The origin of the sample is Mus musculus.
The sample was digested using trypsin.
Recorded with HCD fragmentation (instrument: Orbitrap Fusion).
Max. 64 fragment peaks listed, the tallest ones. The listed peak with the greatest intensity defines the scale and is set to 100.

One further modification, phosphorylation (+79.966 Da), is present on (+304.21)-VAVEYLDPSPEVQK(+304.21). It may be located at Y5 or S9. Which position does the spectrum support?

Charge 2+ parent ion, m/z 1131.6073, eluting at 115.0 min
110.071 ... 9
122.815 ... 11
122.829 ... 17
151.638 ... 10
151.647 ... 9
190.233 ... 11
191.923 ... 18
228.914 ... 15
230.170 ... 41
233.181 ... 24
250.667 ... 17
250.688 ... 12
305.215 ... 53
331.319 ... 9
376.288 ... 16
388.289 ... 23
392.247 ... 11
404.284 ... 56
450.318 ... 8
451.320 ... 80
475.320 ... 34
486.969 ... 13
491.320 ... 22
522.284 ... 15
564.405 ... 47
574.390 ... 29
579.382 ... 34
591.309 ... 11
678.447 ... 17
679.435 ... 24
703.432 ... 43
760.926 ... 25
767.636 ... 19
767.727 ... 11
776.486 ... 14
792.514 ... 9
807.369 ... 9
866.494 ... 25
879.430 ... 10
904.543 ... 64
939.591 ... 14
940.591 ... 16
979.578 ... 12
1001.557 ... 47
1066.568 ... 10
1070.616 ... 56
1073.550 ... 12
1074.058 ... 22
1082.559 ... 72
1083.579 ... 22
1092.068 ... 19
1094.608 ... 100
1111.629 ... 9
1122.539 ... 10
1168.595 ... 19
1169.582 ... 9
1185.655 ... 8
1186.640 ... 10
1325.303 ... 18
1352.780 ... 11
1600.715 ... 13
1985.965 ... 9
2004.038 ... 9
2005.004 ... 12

The modification must be on S9, not on Y5, to fit b5 at 866.494, b7 at 1094.608 and y7 at 1168.595. The modification is on S9: (+304.21)-VAVEYLDPS(+79.97)PEVQK(+304.21).

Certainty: 0.99
Fragment annotation:
1094.608  b7
451.320  y1
904.543  y5
404.284  b1
1070.616  y7-H3PO4
305.215  cleaved tag
703.432  b4
475.320  b2
579.382  y2
574.390  b3
866.494  b5
1168.595  y7
678.447  y3
376.288  a1
979.578  b6
1185.655  y8-H3PO4